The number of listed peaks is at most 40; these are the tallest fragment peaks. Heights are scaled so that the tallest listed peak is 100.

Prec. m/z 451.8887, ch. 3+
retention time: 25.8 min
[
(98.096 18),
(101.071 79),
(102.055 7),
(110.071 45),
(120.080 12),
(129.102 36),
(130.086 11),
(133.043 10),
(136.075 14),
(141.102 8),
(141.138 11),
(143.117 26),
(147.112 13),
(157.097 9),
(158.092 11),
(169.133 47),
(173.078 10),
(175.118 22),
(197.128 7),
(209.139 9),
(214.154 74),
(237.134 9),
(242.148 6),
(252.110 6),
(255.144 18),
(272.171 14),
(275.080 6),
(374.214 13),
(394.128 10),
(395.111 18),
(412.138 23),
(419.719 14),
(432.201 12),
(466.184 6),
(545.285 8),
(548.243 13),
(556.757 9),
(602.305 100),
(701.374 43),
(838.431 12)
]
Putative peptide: [+57.0215]-AIC[+57.0215]NHVGLC[+57.0215]PR, favoured, 70%
Ion assignments: 175.118 [y1], 272.171 [y2], 432.201 [y3], 545.285 [y4], 602.305 [y5], 701.374 [y6], 838.431 [y7], 419.719 [y7++], 556.757 [y9++], 242.148 [b2], 158.092 [y1-NH3], 255.144 [y2-NH3], 548.243 [y9-NH3++], 101.071 [a1], 214.154 [a2], 129.102 [internal VG-CO], 157.097 [internal VG], 209.139 [internal HV-CO], 237.134 [internal HV], 252.110 [internal NH], 275.080 [internal C[+57.0215]N], 412.138 [internal C[+57.0215]NH], 110.071 [imm. H], 133.043 [imm. C(cam)]

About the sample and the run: Recorded for this sample: genotype: wild type. Proteins were subjected to digestion with trypsin. Fragmentation mode: HCD.